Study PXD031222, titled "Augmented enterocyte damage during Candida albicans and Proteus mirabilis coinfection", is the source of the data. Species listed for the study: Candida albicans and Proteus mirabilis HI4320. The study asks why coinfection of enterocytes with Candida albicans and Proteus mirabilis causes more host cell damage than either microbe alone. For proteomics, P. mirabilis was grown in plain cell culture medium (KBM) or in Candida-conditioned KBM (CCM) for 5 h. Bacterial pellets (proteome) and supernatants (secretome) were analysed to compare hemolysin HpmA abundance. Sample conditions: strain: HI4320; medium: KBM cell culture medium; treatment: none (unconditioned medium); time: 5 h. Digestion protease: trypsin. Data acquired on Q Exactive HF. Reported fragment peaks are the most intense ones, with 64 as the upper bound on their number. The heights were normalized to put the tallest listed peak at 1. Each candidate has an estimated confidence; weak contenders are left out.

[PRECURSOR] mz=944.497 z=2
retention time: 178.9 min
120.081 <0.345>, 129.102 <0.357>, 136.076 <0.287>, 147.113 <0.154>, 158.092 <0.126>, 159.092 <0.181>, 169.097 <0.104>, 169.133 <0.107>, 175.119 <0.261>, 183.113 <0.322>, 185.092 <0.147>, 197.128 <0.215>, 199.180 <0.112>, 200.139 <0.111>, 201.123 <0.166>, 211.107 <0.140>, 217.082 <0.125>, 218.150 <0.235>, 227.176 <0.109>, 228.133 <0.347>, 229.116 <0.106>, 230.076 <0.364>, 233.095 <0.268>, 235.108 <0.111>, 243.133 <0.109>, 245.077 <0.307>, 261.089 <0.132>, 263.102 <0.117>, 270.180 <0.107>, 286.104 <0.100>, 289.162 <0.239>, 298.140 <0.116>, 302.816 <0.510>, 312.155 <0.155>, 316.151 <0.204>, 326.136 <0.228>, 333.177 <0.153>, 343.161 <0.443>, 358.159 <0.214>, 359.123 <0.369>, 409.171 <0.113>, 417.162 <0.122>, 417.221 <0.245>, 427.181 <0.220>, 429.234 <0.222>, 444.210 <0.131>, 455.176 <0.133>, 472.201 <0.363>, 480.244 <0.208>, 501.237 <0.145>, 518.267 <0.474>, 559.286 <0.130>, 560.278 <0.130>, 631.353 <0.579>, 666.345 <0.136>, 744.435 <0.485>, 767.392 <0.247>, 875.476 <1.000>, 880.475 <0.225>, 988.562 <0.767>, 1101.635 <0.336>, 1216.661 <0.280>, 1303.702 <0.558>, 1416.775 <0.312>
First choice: LNDELSDLIMIITQGGR
Reliability: 99%
Mods: none
Formula: C80H138N22O28S
Calculated monoisotopic mass: 1886.9772 Da
Matched intensity: 64%
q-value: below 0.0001
Protein match: DNA topoisomerase 4 subunit A (parC, B4F2J2)
Precursor neutral mass: 1886.979 Da
Ion assignments:
mz,ion
875.476,y8
988.562,y9
631.353,y6
1303.702,y12
744.435,y7
518.267,y5
343.161,b3
230.076,int ND
472.201,b4
228.133,b2
1101.635,y10
183.113,int LS-H2O
1416.775,y13
245.077,int DE
1216.661,y11
175.119,y1
417.221,y4
289.162,y3
326.136,b3-NH3
429.234,y8-H2O++
358.159,int DEL
316.151,int LSD
201.123,int LS
501.237,y5-NH3
211.107,b2-NH3
455.176,b4-NH3
444.210,a4
158.092,y1-NH3
217.082,int DE-CO
298.140,int LSD-H2O
199.180,int LI-CO
200.139,a2
243.133,int EL
227.176,int LI
229.116,int DL
Probably co-isolated: GVLGYTEDAVVSTDFNGEVLTSVFDAK (3+, m/z 945.13): y1 147.113, y2 218.150, b3 270.180, y3 333.177, y4 480.244, y6 666.345, y7 767.392, y8 880.475